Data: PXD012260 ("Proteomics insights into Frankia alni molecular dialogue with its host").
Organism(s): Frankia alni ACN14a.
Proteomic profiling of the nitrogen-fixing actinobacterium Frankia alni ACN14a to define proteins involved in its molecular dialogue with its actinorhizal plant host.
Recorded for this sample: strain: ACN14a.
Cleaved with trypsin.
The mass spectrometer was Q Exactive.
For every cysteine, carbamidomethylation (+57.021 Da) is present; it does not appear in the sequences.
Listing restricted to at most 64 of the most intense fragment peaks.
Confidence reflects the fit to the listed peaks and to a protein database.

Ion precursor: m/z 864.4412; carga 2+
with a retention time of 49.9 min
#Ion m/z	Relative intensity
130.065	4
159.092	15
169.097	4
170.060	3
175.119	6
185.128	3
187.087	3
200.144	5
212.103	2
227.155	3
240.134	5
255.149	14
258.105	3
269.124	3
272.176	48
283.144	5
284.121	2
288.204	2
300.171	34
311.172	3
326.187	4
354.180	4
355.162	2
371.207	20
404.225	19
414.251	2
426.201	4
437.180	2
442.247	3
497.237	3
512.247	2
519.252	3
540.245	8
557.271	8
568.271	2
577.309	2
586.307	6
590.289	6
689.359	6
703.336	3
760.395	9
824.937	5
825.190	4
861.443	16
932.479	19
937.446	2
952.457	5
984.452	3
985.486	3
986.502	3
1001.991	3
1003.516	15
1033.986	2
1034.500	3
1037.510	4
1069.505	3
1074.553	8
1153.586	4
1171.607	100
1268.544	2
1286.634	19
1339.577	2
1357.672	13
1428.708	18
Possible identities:
- WLAADPAAATAVADASAR, 99%
Mods: none
Molecular formula: C75H118N22O25
Precursor error: +2.3 ppm
Backbone bonds with an ion: 14 of 17
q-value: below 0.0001
Protein's organism: Frankia alni
Peak identities: immonium W at 159.092; internal PA at 169.097; y1 at 175.119; internal LA at 185.128; internal PAA at 240.134; a2 at 272.176; internal ADP at 284.121; b2 at 300.171; internal PAAA at 311.172; internal AADP at 355.162; b3 at 371.207; y4 at 404.225; a4 at 414.251; b4 at 442.247; y5 at 519.252; b5 at 557.271; y13^2 at 586.307; y6 at 590.289; y7 at 689.359; y8 at 760.395; y9 at 861.443; y10 at 932.479; y11 at 1003.516; y12 at 1074.553; y13-H2O at 1153.586; y13 at 1171.607; y14 at 1286.634; y15 at 1357.672; y16 at 1428.708